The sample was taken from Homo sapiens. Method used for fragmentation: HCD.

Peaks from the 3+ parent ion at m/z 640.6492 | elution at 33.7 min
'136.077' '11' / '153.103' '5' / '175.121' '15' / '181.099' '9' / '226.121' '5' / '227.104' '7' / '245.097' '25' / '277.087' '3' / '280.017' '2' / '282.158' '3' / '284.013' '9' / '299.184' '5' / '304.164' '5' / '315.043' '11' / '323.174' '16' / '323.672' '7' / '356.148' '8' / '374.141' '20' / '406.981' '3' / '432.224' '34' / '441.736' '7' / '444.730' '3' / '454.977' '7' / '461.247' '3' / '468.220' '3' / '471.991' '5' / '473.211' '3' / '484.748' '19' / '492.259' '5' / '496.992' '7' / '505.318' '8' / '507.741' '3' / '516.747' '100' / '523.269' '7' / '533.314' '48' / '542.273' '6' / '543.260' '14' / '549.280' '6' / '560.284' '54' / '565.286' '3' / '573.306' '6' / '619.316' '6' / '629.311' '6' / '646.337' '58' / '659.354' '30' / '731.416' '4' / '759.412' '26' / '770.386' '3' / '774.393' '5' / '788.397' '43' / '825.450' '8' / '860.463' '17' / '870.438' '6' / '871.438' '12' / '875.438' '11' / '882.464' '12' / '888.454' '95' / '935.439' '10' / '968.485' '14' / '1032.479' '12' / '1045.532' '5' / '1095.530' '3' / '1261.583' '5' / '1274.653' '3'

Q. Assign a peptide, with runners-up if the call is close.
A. PPQPLPEEPM[+15.9949]EVQGAER
Probability correct: 0.99

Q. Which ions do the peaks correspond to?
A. y1 175.121, internal PQ 226.121, internal PE 227.104, internal PM[+15.9949] 245.097, internal M[+15.9949]E 277.087, y2 304.164, b3 323.174, internal PEE 356.148, internal EPM[+15.9949] 374.141, y4 432.224, y8^2 468.220, internal PM[+15.9949]EV 473.211, y9-CH4SO^2 484.748, a5 505.318, y9-H2O^2 507.741, y9^2 516.747, b5 533.314, y5-H2O 542.273, y5-NH3 543.260, y5 560.284, p-CH4SO^3 619.316, y6 659.354, a7 731.416, b7 759.412, y7-H2O 770.386, y7 788.397, a8 860.463, b8-H2O 870.438, y8-CH4SO 871.438, b8 888.454, y8 935.439, b9-NH3 968.485, y9 1032.479, b11 1261.583